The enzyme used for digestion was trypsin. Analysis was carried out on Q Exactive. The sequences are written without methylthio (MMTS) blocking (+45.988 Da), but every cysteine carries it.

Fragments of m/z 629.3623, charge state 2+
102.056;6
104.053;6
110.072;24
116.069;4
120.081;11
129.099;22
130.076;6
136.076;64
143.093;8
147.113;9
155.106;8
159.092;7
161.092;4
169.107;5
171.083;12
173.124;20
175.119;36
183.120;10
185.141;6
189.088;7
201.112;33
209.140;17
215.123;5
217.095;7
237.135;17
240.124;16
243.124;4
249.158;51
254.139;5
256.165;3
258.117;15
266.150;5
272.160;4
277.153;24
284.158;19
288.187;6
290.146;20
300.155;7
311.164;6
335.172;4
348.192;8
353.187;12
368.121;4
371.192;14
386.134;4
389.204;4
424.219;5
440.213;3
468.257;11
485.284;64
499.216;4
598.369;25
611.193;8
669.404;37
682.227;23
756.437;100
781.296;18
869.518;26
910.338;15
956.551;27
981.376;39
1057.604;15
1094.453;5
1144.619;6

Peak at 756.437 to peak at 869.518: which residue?
Gap: 113.081 | Match: leucine or isoleucine (L/I) | Residue mass: 113.084

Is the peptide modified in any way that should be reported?
No modification to report.

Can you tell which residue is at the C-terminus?
R, that is, arginine.

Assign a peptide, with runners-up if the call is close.
LSTSLSALPAAAR [0.99]

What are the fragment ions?
756.437 y8 | 485.284 y5 | 669.404 y7 | 175.119 y1 | 956.551 y10 | 869.518 y9 | 598.369 y6 | 284.158 b3-H2O | 1057.604 y11 | 371.192 b4-H2O | 468.257 y5-NH3 | 1144.619 y12 | 389.204 b4 | 272.160 internal LSA
Probably mixed in: YLAEVACGDDR [z=2] - 277.153 b2 | 290.146 y2 | 348.192 b3 | 611.193 y5 | 682.227 y6 | 781.296 y7 | 910.338 y8 | 981.376 y9